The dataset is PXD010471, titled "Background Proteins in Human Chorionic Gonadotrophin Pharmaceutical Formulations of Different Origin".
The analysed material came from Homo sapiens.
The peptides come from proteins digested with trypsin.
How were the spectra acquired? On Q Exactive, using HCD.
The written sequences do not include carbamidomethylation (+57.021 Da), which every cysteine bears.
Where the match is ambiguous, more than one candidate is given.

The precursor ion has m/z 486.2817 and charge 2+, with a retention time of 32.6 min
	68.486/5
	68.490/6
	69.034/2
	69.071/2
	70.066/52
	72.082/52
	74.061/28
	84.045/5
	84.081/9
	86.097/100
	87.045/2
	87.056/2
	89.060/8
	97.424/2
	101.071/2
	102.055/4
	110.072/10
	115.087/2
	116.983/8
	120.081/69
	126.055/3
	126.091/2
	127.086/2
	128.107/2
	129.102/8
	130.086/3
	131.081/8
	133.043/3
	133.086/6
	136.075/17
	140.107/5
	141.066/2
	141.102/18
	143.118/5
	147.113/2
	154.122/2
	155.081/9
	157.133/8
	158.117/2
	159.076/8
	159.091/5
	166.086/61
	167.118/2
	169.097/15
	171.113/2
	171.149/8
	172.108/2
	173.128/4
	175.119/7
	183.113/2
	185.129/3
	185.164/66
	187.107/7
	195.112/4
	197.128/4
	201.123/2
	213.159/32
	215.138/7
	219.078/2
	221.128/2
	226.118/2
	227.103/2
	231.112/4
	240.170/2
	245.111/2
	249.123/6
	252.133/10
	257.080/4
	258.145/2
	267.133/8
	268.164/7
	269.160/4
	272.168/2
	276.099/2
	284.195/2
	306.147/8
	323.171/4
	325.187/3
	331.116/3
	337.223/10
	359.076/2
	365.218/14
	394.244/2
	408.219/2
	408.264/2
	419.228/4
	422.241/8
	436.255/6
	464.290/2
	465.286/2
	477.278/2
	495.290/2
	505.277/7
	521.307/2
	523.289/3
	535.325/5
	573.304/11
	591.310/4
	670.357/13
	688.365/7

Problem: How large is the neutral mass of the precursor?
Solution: Multiplying (m/z − 1.00728) by 2 gives a neutral mass of 970.549 Da.

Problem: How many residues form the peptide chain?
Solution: Residue count: 10.

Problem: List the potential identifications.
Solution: VIAPPGLGTF [98%]

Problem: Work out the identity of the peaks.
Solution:
- 166.086: y(1)
- 267.133: y(2)
- 591.310: y(6)
- 688.365: y(7)
- 213.159: b(2)
- 284.195: b(3)
- 535.325: b(6)
- 249.123: y(2)-H2O
- 306.147: y(3)-H2O
- 419.228: y(4)-H2O
- 573.304: y(6)-H2O
- 670.357: y(7)-H2O
- 185.164: a(2)
- 477.278: prec-H2O++
- 127.086: int PG-CO
- 131.081: int GT-CO
- 141.066: int GT-H2O
- 141.102: int AP-CO
- 143.118: int GL-CO
- 155.081: int PG
- 157.133: int IA-CO
- 159.076: int GT
- 167.118: int PP-CO
- 169.097: int AP
- 171.113: int GL
- 185.129: int IA
- 195.112: int PP
- 252.133: int PPG
- 268.164: int PGL
- 323.171: int APPG
- 325.187: int PGLG
- 365.218: int PPGL
- 422.241: int PPGLG
- 523.289: int PPGLGT
- 70.066: imm P
- 72.082: imm V
- 74.061: imm T
- 86.097: imm L/I
- 120.081: imm F

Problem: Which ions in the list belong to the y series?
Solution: y1, y2, y6 and y7.

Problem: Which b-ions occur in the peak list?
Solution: b2, b3 and b6.